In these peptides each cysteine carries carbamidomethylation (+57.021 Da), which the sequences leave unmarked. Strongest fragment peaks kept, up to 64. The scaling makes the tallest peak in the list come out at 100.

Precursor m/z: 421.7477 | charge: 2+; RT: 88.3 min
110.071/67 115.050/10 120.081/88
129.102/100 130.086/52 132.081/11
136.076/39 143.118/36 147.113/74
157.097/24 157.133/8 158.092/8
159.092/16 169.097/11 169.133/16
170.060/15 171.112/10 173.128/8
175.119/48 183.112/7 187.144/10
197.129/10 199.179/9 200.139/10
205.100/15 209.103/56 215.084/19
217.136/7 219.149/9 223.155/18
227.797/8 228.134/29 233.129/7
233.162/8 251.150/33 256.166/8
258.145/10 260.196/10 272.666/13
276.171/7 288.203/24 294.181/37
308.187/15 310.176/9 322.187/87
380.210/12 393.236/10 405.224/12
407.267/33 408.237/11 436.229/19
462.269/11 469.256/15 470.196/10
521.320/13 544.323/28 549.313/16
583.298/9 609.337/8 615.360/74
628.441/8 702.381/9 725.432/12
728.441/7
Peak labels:
147.113 → y1
294.181 → y2
407.267 → y3
544.323 → y4
272.666 → y4++
615.360 → y5
308.187 → y5++
728.441 → y6
393.236 → y7++
115.050 → b2
228.134 → b3
436.229 → b5
549.313 → b6
129.102 → y1-H2O
130.086 → y1-NH3
276.171 → y2-H2O
200.139 → a3
408.237 → a5
521.320 → a6
143.118 → int. GI-CO
171.112 → int. GI
209.103 → int. AH
223.155 → int. HL-CO
251.150 → int. HL
322.187 → int. IAH
469.256 → int. AHLF
110.071 → H immonium
120.081 → F immonium
Top candidate: GGIAHLFK
Confidence in the match: very high, 99%
Modified residues: none | Calculated monoisotopic mass: 841.4810 Da | Explained intensity: 67% | Bonds covered: 7 of 7 | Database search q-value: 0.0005 | Peptide ends: one end was not made by the enzyme | Residues the ladder does not order: none

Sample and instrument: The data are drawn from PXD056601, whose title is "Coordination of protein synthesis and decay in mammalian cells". The sample derives from Mus musculus. enzyme=trypsin. Mass spectrometer Orbitrap Exploris 480, fragmentation HCD.